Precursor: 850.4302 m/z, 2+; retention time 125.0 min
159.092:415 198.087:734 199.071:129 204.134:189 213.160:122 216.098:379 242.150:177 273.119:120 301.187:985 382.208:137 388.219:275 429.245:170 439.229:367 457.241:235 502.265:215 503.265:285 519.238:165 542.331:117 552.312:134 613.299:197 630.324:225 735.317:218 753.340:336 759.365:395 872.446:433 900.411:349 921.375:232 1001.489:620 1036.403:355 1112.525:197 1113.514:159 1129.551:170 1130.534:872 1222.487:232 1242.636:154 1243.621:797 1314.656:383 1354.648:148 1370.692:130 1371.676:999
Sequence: GSALGALQ[Deamidated]ELEQNSPGK [99%]
Modifications: deamidation on Q8
Elemental formula: C71H118N20O28
Share of listed intensity explained: 72%
Protein match: Elongation factor Tu (tufA, O66429)
Position in protein: 177-193
Taxon: Aquifex aeolicus
Ions assigned: 198.09 = b3-H2O, 204.13 = y2, 216.10 = b3, 242.15 = int(ALG), 301.19 = y3, 388.22 = y4, 429.25 = a6, 439.23 = b6-H2O, 457.24 = b6, 502.27 = y5, 552.31 = b7-H2O, 613.30 = y6-NH3, 630.32 = y6, 759.37 = y7, 872.45 = y8, 1001.49 = y9, 1112.53 = y10-H2O, 1113.51 = y10-NH3, 1130.53 = y10, 1243.62 = y11, 1314.66 = y12, 1354.65 = y13-NH3, 1371.68 = y13

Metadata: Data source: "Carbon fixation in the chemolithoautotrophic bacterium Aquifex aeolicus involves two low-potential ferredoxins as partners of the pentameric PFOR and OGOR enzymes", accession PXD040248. The material is from Aquifex aeolicus. Conditions of this sample: strain: VF5; material: cells; medium: SME mineral medium with H2/CO2 and thiosulfate; time: late exponential phase; extract: soluble fraction. Peptides were generated by digestion with trypsin. Measured on Q Exactive (HCD).